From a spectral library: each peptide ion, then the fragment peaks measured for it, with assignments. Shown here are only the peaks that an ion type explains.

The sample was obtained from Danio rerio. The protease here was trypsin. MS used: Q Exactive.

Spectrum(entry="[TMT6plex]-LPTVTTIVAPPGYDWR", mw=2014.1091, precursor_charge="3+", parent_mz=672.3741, ms2=[(136.076,12,"Y immonium"),(155.082,4,"internal-PG"),(159.092,16,"W immonium"),(175.119,25,"y1"),(215.139,3,"internal-TI"),(230.170,34,"cleaved tag"),(315.259,23,"a1"),(343.255,54,"b1"),(344.172,5,"y2-NH3"),(361.198,100,"y2"),(433.173,17,"internal-PGYD"),(523.345,20,"b3-H2O"),(530.225,14,"internal-PPGYD"),(541.355,56,"b3"),(612.431,5,"a4"),(640.422,30,"b4"),(696.311,14,"y5"),(723.461,30,"b5-H2O"),(741.472,22,"b5"),(793.361,24,"y6"),(824.508,50,"b6-H2O"),(842.521,39,"b6"),(873.390,4,"y7-NH3"),(890.416,54,"y7"),(955.600,17,"b7"),(961.454,18,"y8"),(1054.677,6,"b8"),(1060.518,13,"y9")])
Assignment confidence: 99%

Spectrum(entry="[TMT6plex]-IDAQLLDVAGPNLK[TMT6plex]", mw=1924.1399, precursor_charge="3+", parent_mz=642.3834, ms2=[(212.103,4,"internal-PN"),(227.175,4,"internal-LL"),(230.170,49,"cleaved tag"),(269.125,5,"internal-GPN"),(315.259,4,"a1"),(342.203,4,"internal-LLD"),(343.255,13,"b1"),(376.276,49,"y1"),(458.282,38,"b2"),(489.359,25,"y2"),(501.325,4,"a3"),(529.318,21,"b3"),(586.378,12,"y3-NH3"),(603.403,27,"y3"),(629.382,16,"a4"),(657.377,100,"b4"),(700.454,24,"y4"),(742.469,4,"a5"),(757.478,27,"y5"),(770.463,38,"b5"),(828.518,14,"y6"),(883.549,11,"b6"),(998.569,42,"b7")])
Assignment confidence: 99%